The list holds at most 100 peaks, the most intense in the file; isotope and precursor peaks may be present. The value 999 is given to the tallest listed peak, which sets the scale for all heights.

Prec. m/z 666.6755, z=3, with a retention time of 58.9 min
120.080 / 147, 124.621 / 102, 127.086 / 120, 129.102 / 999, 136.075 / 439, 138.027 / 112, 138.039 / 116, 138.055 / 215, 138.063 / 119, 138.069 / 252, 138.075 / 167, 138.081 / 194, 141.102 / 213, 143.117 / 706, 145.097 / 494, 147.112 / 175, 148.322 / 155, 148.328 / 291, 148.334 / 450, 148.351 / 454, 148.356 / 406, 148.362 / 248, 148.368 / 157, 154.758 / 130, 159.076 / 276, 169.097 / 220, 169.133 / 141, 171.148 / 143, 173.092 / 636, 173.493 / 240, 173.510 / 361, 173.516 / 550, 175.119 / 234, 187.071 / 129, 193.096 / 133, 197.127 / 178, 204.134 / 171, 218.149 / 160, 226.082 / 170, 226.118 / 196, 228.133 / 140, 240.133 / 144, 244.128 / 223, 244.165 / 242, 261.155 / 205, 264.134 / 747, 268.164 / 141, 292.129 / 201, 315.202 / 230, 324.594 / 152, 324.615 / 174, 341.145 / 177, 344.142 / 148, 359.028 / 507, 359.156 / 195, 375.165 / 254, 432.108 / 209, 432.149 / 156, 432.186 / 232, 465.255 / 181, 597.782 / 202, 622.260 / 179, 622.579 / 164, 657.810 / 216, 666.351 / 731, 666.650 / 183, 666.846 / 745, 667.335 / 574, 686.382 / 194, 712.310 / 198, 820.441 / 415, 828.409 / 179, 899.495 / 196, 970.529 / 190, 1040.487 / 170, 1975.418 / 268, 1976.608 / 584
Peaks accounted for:
y_1-18: 129.102
b_2: 173.092
a_2: 145.097
y_18^2+: 820.441
y_3: 315.202
b_3: 244.128
b_3-18: 226.118
y_10: 899.495
b_4: 359.156
y_7: 686.382
y_11: 970.529
b_4-18: 341.145
y_1: 147.112
y_2: 218.149
Proposed peptide: ATADPVAETTAAAAAGDAKPAK - very likely
Molecular formula: C84H140N24O32 | Monoisotopic mass: 1997.0065 Da | Matched intensity: 21% | Bond coverage: 9 of 21 | Protein: H15 domain-containing protein (CFC21_074065, A0A9R1KVW3) | Residues: 17-38 | Specificity: one end was not made by the enzyme | Order taken from the database: A1-T2, P5-A11, G16-K19

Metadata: Material from Triticum aestivum was analysed. Recorded for this sample: material: leaf. Digest: trypsin. The experiment used Orbitrap Fusion as its mass spectrometer.